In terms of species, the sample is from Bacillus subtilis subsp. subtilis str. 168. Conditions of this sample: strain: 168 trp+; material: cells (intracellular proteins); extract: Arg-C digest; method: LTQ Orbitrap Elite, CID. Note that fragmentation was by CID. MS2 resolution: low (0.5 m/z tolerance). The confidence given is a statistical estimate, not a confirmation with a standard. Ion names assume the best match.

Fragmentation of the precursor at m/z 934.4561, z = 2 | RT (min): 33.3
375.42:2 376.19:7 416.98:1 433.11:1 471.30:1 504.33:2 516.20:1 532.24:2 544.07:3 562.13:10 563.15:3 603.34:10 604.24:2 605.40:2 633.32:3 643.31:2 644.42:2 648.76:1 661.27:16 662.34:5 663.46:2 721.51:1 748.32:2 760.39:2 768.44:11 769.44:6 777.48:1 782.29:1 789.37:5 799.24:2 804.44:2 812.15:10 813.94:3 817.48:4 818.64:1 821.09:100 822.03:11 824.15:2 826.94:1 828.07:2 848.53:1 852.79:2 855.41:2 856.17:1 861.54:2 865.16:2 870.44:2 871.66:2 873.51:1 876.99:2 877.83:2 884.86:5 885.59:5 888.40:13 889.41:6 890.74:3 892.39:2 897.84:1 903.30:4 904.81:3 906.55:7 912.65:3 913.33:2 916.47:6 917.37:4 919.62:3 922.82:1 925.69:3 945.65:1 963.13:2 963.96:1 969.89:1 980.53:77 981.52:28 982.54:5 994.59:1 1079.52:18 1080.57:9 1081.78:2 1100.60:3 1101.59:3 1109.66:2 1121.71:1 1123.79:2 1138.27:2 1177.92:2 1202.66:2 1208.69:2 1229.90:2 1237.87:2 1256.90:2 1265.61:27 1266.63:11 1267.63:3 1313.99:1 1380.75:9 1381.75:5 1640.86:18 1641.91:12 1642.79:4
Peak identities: 768.44: y6, 980.53: y8 +PD, 1079.52: y9 +V, 1265.61: y11 +GE, 633.32: y11^2+, 1380.75: y12 +D, 1640.86: y14 +PY, 821.09: y14^2+, 884.86: y15^2+ +K, 603.34: b5, 789.37: b7 +GE, 888.40: b8 +V, 1100.60: b10 +PD, 812.15: y14-H2O^2+, 925.69: precursor-H2O^2+, 604.24: b5 isotope, 769.44: y6 isotope, 889.41: b8 isotope, 981.52: y8 isotope, 1080.57: y9 isotope, 1101.59: b10 isotope, 1266.63: y11 isotope, 1381.75: y12 isotope, 1641.91: y14 isotope
Candidate: VKPYDGEVPDYTESLR, 99%
Mods: none
Molecular formula: C83H126N20O29
Monoisotopic mass: 1866.9000 Da
Error: -1.2 ppm
Matched intensity: 66%
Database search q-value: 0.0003
Protein's organism: Bacillus subtilis
Cleavage: one end was not made by the enzyme